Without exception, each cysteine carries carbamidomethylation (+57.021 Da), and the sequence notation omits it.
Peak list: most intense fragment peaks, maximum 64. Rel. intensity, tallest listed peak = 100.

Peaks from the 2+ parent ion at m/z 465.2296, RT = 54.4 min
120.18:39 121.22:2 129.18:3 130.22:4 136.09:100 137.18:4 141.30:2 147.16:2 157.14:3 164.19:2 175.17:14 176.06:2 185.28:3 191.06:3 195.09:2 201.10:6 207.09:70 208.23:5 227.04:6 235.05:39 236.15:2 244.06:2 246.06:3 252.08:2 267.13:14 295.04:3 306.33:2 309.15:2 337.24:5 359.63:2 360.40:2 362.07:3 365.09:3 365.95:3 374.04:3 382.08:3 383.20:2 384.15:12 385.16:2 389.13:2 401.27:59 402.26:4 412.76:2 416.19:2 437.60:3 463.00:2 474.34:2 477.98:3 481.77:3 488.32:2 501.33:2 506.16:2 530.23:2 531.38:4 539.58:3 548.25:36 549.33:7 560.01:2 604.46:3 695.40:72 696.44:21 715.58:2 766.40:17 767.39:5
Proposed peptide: YAFFPER 99%
Chemical formula: C46H60N10O11 | Calculated mass: 928.4443 Da | Error: +0.4 ppm | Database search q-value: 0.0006 | Observed mass: 928.445 Da | Order taken from the database: P5-E6
Marked peaks:
| m/z | ion |
|---|---|
| 695.40 | y(5) |
| 207.09 | a(2) |
| 401.27 | y(3) |
| 120.18 | imm(F) |
| 235.05 | b(2) |
| 548.25 | y(4) |
| 696.44 | y(5) 13C |
| 766.40 | y(6) |
| 175.17 | y(1) |
| 384.15 | y(3)-NH3 |
| 549.33 | y(4) 13C |
| 767.39 | y(6) 13C |
| 402.26 | y(3) 13C |
| 157.14 | y(1)-H2O |
| 385.16 | y(3)-NH3 13C |
| 530.23 | y(4)-H2O |

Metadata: The sample comes from Methylorubrum extorquens PA1. The digesting enzyme was trypsin. Setup: Orbitrap Fusion, HCD. The fragment scans are low resolution (about ±0.5 m/z).